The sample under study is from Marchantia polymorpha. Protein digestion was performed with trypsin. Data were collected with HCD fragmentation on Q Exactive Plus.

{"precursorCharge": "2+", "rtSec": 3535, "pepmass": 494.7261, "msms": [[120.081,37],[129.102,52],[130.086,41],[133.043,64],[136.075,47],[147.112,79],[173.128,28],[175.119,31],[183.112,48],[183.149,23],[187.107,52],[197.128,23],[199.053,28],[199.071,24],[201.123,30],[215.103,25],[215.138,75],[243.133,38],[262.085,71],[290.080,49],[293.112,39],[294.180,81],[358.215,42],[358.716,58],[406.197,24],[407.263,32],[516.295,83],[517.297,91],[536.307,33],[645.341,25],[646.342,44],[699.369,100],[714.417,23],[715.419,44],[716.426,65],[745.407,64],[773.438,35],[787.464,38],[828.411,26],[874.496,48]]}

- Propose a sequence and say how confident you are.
  C[+57.0215]EYELFK
ID confidence: high

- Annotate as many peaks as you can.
  147.112  y1
294.180  y2
407.263  y3
536.307  y4
699.369  y5
828.411  y6
290.080  b2
129.102  y1-H2O
130.086  y1-NH3
406.197  y6-NH3²⁺
133.043  a1
262.085  a2
120.081  F immonium
136.075  Y immonium

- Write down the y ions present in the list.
  y1, y2, y3, y4, y5 and y6.

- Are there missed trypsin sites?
  Zero.